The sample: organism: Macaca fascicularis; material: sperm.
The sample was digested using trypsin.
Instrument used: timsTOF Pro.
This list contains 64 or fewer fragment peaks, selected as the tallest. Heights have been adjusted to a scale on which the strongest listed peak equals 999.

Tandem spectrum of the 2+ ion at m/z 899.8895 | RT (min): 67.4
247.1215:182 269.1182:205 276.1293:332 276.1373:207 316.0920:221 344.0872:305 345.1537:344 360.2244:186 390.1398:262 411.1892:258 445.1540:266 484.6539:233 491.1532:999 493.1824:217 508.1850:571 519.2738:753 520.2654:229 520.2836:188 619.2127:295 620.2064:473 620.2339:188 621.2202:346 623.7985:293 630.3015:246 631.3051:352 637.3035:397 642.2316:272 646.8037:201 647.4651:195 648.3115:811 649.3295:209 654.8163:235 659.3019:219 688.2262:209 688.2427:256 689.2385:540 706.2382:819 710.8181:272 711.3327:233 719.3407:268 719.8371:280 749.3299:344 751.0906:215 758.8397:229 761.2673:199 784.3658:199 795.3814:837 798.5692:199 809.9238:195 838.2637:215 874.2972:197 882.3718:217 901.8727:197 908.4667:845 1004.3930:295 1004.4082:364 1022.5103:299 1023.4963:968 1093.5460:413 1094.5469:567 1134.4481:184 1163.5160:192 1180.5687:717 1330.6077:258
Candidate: C(pyrocam)AEFQSANLFEGSDLK (prob. 70%) / something unlisted (prob. 30%)
Fragment assignments:
- 276.13: int(FQ)
- 316.09: a3
- 344.09: b3
- 491.15: b4
- 519.27: y5
- 619.21: b5
- 630.30: y6-18
- 648.31: y6
- 654.82: y12^2
- 688.24: b6-18
- 706.24: b6
- 719.34: y13-18^2
- 719.84: y13-17^2
- 784.37: y14-17^2
- 795.38: y7
- 874.30: b8-17
- 908.47: y8
- 1004.41: b9
- 1022.51: y9
- 1093.55: y10
- 1134.45: b10-17
- 1180.57: y11